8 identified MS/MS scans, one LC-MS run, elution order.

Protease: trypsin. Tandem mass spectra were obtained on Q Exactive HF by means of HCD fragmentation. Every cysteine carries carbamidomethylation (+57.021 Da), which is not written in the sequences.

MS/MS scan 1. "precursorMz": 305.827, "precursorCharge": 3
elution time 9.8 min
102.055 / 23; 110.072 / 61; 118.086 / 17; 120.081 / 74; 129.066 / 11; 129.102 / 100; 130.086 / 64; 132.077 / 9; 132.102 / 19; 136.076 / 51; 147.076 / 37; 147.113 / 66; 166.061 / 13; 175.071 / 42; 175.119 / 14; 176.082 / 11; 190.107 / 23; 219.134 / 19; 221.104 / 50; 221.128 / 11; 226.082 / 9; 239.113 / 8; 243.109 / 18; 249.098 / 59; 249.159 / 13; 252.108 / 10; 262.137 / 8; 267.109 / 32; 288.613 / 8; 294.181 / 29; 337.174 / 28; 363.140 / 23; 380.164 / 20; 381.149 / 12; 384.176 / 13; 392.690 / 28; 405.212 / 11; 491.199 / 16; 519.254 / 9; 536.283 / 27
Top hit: LEHNQFK
Estimated confidence: very strong, 99%
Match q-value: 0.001
Order not fixed by the main ion series: L1-E2, N4-Q5
Peak annotations: 102.055 E immonium; 110.072 H immonium; 120.081 F immonium; 129.102 y(1)-H2O; 130.086 y(1)-NH3; 147.113 y(1); 294.181 y(2); 337.174 y(5)^2; 363.140 int(EHN-H2O); 381.149 int(EHN); 392.690 y(6)-H2O^2; 405.212 y(3)-NH3; 519.254 y(4)-NH3; 536.283 y(4)

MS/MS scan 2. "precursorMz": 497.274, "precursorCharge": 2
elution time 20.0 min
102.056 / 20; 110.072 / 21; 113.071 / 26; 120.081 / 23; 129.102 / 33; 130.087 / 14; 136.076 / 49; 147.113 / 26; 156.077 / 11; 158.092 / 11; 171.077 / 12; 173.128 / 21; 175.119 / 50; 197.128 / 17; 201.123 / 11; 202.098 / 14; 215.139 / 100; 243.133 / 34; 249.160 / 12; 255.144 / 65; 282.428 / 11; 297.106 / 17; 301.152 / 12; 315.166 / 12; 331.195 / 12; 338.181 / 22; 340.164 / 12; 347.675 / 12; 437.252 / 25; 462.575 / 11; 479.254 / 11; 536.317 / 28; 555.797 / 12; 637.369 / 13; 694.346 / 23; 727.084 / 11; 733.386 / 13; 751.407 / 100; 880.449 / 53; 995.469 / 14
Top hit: IENTVVYR
Estimated confidence: strong, 90%
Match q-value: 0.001
Order not fixed by the main ion series: none
Peak annotations: 102.056 E immonium; 136.076 Y immonium; 158.092 y(1)-NH3; 173.128 int(TV-CO); 175.119 y(1); 201.123 int(TV); 215.139 a(2); 243.133 b(2); 315.166 int(NTV); 338.181 y(2); 437.252 y(3); 536.317 y(4); 637.369 y(5); 751.407 y(6); 880.449 y(7)

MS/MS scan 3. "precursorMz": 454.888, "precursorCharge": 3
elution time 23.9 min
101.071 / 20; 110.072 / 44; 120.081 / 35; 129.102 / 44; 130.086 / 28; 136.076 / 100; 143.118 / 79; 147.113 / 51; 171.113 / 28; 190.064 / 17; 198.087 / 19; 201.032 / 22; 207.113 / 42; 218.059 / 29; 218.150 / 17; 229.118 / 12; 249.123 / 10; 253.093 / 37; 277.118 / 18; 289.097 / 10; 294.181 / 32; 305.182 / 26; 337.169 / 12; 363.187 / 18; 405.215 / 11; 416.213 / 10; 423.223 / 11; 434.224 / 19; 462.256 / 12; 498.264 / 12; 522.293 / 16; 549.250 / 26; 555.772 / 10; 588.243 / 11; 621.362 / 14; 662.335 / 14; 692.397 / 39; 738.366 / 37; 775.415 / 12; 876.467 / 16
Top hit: AYDHTLLDESAK
Estimated confidence: very strong, 99%
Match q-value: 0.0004
Order not fixed by the main ion series: A1-H4
Peak annotations: 110.072 H immonium; 129.102 y(1)-H2O; 130.086 y(1)-NH3; 136.076 Y immonium; 147.113 y(1); 207.113 a(2); 218.150 y(2); 229.118 int(LD); 253.093 int(DH); 305.182 y(3); 416.213 y(4)-H2O; 434.224 y(4); 498.264 y(9)-H2O^2; 549.250 y(5); 555.772 y(10)-H2O^2; 588.243 b(5); 662.335 y(6); 775.415 y(7); 876.467 y(8)

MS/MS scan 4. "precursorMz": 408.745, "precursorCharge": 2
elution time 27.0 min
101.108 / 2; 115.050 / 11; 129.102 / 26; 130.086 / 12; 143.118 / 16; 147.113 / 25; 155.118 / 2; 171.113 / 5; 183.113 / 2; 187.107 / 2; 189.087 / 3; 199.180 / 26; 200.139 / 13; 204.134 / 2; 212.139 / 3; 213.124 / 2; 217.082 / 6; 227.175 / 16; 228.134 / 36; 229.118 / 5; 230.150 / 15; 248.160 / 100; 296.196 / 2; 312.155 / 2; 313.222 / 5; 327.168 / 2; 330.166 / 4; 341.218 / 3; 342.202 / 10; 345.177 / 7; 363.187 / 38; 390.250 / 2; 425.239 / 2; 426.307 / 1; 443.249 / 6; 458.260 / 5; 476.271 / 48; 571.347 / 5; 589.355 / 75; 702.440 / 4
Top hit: GGILLDTK
Estimated confidence: very strong, 99%
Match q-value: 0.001
Order not fixed by the main ion series: none
Peak annotations: 101.108 K immonium; 115.050 b(2); 129.102 y(1)-H2O; 130.086 y(1)-NH3; 143.118 int(GI-CO); 147.113 y(1); 171.113 int(GI); 189.087 int(DT-CO); 199.180 int(IL-CO); 200.139 a(3); 217.082 int(DT); 227.175 int(IL); 228.134 b(3); 229.118 int(LD); 230.150 y(2)-H2O; 248.160 y(2); 312.155 int(LDT-H2O); 313.222 a(4); 330.166 int(LDT); 341.218 b(4); 342.202 int(LLD); 345.177 y(3)-H2O; 363.187 y(3); 443.249 int(LLDT); 458.260 y(4)-H2O; 476.271 y(4); 571.347 y(5)-H2O; 589.355 y(5); 702.440 y(6)

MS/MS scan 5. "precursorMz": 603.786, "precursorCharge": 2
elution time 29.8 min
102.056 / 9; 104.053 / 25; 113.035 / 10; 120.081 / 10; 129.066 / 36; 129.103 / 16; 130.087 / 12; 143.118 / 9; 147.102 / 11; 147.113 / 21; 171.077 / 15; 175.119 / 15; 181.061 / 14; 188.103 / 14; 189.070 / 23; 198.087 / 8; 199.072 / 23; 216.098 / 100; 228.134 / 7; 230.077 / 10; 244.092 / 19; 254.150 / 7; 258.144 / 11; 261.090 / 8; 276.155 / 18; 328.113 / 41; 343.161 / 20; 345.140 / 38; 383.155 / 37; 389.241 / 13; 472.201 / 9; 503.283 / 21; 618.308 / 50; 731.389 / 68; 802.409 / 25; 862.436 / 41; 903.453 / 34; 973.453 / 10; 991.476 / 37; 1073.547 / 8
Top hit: TNEMIDNLEK
Estimated confidence: very strong, 99%
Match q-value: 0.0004
Order not fixed by the main ion series: T1-N2
Peak annotations: 102.056 E immonium; 104.053 M immonium; 129.103 y(1)-H2O; 130.087 y(1)-NH3; 147.113 y(1); 188.103 a(2); 198.087 b(2)-H2O; 199.072 b(2)-NH3; 216.098 b(2); 228.134 int(NL); 230.077 int(DN); 244.092 int(NE); 258.144 y(2)-H2O; 261.090 int(EM); 276.155 y(2); 328.113 b(3)-NH3; 343.161 int(IDN); 345.140 b(3); 389.241 y(3); 472.201 int(DNLE); 503.283 y(4); 618.308 y(5); 731.389 y(6); 862.436 y(7); 991.476 y(8)

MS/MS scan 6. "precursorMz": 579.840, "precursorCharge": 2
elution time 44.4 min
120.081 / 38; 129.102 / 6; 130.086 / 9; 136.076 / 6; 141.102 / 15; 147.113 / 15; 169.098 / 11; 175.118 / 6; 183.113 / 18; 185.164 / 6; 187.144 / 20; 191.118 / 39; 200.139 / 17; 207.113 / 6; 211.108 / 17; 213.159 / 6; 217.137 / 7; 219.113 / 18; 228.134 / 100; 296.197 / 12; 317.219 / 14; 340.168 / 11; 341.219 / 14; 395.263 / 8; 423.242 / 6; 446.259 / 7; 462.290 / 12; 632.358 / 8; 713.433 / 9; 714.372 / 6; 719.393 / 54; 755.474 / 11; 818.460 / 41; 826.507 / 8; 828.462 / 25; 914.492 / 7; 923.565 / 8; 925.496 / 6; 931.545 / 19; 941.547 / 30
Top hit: LNIVSSVEGLK
Estimated confidence: very strong, 99%
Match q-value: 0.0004
Order not fixed by the main ion series: L1-N2, S6-V7, G9-L10
Peak annotations: 129.102 y(1)-H2O; 130.086 y(1)-NH3; 147.113 y(1); 185.164 int(IV-CO); 200.139 a(2); 211.108 b(2)-NH3; 213.159 int(IV); 228.134 b(2); 317.219 y(3); 341.219 b(3); 446.259 y(4); 632.358 y(6); 719.393 y(7); 818.460 y(8); 931.545 y(9)

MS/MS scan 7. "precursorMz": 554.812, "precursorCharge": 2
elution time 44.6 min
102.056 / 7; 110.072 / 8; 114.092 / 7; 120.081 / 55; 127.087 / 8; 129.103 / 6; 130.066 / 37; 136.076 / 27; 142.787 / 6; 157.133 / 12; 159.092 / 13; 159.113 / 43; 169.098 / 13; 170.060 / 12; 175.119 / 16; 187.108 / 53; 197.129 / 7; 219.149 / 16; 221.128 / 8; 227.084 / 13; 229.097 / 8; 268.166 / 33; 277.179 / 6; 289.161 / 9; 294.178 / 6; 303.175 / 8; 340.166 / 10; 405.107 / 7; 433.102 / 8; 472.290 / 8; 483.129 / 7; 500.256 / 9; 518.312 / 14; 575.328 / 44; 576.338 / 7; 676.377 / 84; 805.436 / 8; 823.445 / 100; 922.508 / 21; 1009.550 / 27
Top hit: VSVFTGPVFR
Estimated confidence: very strong, 99%
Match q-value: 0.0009
Order not fixed by the main ion series: P7-F9
Peak annotations: 120.081 F immonium; 159.113 a(2); 169.098 b(2)-H2O; 175.119 y(1); 187.108 b(2); 197.129 int(PV); 268.166 b(3)-H2O; 518.312 y(4); 575.328 y(5); 676.377 y(6); 805.436 y(7)-H2O; 823.445 y(7); 922.508 y(8); 1009.550 y(9)

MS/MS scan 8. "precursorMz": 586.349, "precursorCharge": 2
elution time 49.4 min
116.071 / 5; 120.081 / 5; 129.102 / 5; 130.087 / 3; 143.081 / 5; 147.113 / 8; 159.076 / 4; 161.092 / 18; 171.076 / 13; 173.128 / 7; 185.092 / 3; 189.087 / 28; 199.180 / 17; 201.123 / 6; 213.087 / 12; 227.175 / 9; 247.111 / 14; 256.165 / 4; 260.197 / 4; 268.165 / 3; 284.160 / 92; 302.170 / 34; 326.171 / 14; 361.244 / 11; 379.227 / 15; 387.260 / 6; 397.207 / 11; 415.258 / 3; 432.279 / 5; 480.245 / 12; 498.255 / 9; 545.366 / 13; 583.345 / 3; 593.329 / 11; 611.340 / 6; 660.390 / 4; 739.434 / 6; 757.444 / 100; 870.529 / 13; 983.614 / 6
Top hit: TSLIPDLATLK
Estimated confidence: very strong, 99%
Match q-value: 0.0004
Order not fixed by the main ion series: T1-S2
Peak annotations: 129.102 y(1)-H2O; 130.087 y(1)-NH3; 147.113 y(1); 161.092 a(2); 171.076 b(2)-H2O; 173.128 int(SL-CO); 185.092 int(PD-CO); 189.087 b(2); 199.180 int(LI-CO); 201.123 int(SL); 213.087 int(PD); 227.175 int(LI); 260.197 y(2); 284.160 b(3)-H2O; 302.170 b(3); 326.171 int(IPD); 361.244 y(3); 379.227 y(7)^2; 387.260 a(4); 397.207 int(PDLA); 415.258 b(4); 432.279 y(4); 498.255 int(PDLAT); 545.366 y(5); 611.340 int(PDLATL); 660.390 y(6); 739.434 y(7)-H2O; 757.444 y(7); 870.529 y(8); 983.614 y(9)